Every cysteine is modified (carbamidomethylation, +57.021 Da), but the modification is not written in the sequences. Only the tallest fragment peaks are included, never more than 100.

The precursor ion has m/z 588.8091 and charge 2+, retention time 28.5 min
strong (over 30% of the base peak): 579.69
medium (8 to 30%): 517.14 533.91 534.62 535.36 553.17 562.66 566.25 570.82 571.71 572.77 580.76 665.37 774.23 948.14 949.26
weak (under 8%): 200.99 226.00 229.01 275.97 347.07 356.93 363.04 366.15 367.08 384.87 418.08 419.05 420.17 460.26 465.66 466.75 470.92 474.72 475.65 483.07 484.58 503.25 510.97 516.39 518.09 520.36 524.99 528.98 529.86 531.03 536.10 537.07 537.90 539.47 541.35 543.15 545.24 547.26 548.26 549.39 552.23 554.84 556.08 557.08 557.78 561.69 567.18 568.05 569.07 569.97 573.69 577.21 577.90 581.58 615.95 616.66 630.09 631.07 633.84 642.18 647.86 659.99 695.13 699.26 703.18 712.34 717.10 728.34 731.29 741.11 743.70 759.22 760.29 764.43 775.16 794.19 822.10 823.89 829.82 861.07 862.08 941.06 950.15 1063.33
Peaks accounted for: 275.97 [y2] | 347.07 [y3] | 418.08 [y4] | 517.14 [y5] | 774.23 [y8] | 1063.33 [y11] | 229.01 [b2] | 759.22 [b8] | 699.26 [y7-18] | 642.18 [b7-18] | 200.99 [a2] | 579.69 [parent-18^2] | 419.05 [y4 isotope] | 518.09 [y5 isotope]
Peptide candidates:
#1 IDSSGSIVAAEK | 99%
Modifications: none; Formula: C49H85N13O20; Order not fixed by the main ion series: G5-I7, E11-K12

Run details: Proteolytic enzyme: trypsin. Fragment ions were generated by CID. Fragment tolerance: 0.5 m/z.